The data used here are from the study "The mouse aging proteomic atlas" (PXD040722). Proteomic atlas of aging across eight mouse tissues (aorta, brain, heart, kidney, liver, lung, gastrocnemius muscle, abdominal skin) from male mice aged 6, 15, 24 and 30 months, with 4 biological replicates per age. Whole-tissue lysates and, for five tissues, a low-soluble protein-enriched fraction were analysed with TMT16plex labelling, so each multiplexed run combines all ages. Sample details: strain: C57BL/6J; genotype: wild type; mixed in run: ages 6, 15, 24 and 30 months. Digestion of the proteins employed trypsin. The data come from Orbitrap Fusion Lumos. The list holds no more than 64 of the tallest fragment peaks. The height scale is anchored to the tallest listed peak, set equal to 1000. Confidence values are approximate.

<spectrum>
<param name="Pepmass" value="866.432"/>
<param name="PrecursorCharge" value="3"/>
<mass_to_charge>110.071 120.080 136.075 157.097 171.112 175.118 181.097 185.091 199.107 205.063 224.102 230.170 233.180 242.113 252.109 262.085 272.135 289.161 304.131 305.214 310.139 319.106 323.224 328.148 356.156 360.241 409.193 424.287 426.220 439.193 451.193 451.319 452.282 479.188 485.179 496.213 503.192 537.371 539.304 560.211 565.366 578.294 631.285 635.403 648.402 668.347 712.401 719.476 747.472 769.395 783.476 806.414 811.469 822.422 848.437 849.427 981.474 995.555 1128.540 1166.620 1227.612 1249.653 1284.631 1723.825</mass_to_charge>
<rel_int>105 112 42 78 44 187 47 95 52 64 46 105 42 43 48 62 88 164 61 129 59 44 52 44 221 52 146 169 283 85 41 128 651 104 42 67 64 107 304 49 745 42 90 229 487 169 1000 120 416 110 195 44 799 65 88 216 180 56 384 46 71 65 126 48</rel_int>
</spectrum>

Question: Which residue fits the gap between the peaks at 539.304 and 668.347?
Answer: The spacing of 129.043 matches glutamate (E), whose residue mass is 129.043.

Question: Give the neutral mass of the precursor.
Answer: 2596.274 Da, which is the difference m/z − 1.00728 multiplied by 3.

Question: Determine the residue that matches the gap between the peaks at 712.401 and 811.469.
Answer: Gap of 99.068 observed, consistent with residue mass 99.068 for valine (V).

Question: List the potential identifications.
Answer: [TMTpro]-FIM[Oxidation]VPSGNM[Oxidation]GVFDPTEIHNR
Match probability: 99%
Also possible: none

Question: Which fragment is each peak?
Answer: 712.401: b3; 811.469: b4; 565.366: b2; 452.282: b1; 648.402: b3-CH4SO; 747.472: b4-CH4SO; 1128.540: y9; 539.304: y4; 426.220: y3; 356.156: int(PSGN); 849.427: y7-NH3; 783.476: a4; 175.118: y1; 981.474: y8; 424.287: a1; 668.347: y5; 289.161: y2; 409.193: y3-NH3; 305.214: tag ion; 1284.631: y11; 120.080: immonium F; 769.395: y6; 537.371: a2; 110.071: immonium H; 185.091: int(PS); 848.437: y7-H2O; 272.135: y2-NH3; 157.097: int(GV); 1227.612: y10; 1249.653: b9-CH4SO; 503.192: int(PSGNM[Oxidation]); 205.063: int(M[Oxidation]G); 262.085: int(NM[Oxidation]); 304.131: int(M[Oxidation]GV); 310.139: int(PTE-H2O); 995.555: b6; 199.107: int(PT); 560.211: int(PSGNM[Oxidation]G); 252.109: int(HN); 181.097: int(PT-H2O); 1166.620: b8; 224.102: int(PSG-H2O); 319.106: int(GNM[Oxidation]); 171.112: int(PT-CO); 328.148: int(PTE); 242.113: int(PSG); 578.294: int(PTEIH)